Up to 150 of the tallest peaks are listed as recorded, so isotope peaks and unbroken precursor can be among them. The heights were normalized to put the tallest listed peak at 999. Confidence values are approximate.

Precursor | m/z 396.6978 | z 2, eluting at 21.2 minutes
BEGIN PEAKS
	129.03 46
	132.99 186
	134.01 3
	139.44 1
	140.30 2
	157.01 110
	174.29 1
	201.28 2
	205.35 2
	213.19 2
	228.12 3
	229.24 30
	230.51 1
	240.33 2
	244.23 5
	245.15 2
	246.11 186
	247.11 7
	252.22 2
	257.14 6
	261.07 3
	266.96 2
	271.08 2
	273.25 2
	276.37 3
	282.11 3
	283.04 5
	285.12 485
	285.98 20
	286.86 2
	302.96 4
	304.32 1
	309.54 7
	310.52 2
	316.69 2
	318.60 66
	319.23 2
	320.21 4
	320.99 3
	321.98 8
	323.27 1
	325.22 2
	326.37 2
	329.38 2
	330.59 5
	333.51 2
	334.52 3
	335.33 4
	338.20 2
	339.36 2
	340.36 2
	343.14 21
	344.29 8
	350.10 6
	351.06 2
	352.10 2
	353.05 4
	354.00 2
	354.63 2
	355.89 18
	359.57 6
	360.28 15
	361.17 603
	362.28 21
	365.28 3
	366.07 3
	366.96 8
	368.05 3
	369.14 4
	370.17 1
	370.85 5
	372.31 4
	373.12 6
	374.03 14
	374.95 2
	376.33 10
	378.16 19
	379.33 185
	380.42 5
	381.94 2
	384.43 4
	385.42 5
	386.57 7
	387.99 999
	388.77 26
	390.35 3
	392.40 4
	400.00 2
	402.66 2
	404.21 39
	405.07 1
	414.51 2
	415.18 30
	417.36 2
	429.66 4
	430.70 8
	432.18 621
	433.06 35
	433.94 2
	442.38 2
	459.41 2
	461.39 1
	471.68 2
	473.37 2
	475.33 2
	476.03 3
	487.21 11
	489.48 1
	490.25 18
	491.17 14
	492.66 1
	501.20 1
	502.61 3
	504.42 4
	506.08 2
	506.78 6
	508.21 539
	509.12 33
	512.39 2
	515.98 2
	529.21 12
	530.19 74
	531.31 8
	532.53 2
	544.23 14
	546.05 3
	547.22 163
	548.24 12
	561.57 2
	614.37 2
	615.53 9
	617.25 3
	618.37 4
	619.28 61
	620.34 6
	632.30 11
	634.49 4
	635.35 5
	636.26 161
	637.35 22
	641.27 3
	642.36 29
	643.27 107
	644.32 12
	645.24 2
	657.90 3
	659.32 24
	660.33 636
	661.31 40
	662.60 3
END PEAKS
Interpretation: GVQFDLN (99%)
Modifications: none
Monoisotopic mass: 791.3814 Da
Error: -0.4 ppm
Explained intensity: 86%
Bonds covered: 5 of 6
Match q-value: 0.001
From protein: Hemolysin (hlyA, P09545)
Residues: 735-741
Organism: Vibrio cholerae
Precursor neutral mass: 791.381 Da
Labelled peaks: 129.03 = a2 | 132.99 = y1 | 157.01 = b2 | 246.11 = y2 | 285.12 = b3 | 343.14 = y3-H2O | 361.17 = y3 | 362.28 = y3 M+1 | 387.99 = precursor-H2O++ | 404.21 = a4 | 415.18 = b4-NH3 | 432.18 = b4 | 433.06 = b4 M+1 | 508.21 = y4 | 509.12 = y4 M+1 | 530.19 = b5-NH3 | 531.31 = b5-NH3 M+1 | 547.22 = b5 | 548.24 = b5 M+1 | 619.28 = y5-NH3 | 620.34 = y5-NH3 M+1 | 636.26 = y5 | 637.35 = y5 M+1 | 642.36 = b6-H2O | 643.27 = b6-NH3 | 644.32 = b6-NH3 M+1 | 660.33 = b6 | 661.31 = b6 M+1

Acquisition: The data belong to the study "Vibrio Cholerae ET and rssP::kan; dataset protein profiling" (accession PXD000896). Sample from Vibrio cholerae. Recorded for this sample: strain: N16961 (El Tor O1); material: culture supernatant; genotype: wild type; medium: LB broth; fraction: gel segment 10. The peptides result from digestion with trypsin. Spectra were acquired on LTQ Orbitrap Velos. Fragment m/z values are accurate only to about 0.5.